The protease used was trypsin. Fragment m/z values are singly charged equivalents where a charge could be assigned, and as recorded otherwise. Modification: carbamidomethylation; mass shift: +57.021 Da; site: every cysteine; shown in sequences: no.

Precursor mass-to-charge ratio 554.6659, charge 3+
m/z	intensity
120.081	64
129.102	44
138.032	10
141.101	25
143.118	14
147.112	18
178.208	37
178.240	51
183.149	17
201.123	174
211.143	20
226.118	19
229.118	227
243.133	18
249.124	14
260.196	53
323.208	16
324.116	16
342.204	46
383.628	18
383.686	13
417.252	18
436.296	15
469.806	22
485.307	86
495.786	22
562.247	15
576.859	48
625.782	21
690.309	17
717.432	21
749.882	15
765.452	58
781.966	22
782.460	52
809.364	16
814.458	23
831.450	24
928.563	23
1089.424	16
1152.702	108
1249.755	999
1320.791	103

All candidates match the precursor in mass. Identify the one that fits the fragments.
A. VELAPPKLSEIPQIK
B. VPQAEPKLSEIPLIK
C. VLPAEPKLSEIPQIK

Answer: A, VELAPPKLSEIPQIK. Tally of matched b and y ions: 12 for A, 3 for B and 7 for C.

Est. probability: 99%
Assigned peaks: y1 at 147.112, y2 at 260.196, y4 at 485.307, y7 at 814.458, y10 at 1152.702, y10²⁺ at 576.859, y11 at 1249.755, y12 at 1320.791, y13²⁺ at 717.432, y14²⁺ at 781.966, b2 at 229.118, b3 at 342.204, y1-H2O at 129.102, a2 at 201.123, IP-CO internal at 183.149, IP internal at 211.143, PQ internal at 226.118, EL internal at 243.133, PPK internal at 323.208, PPKL internal at 436.296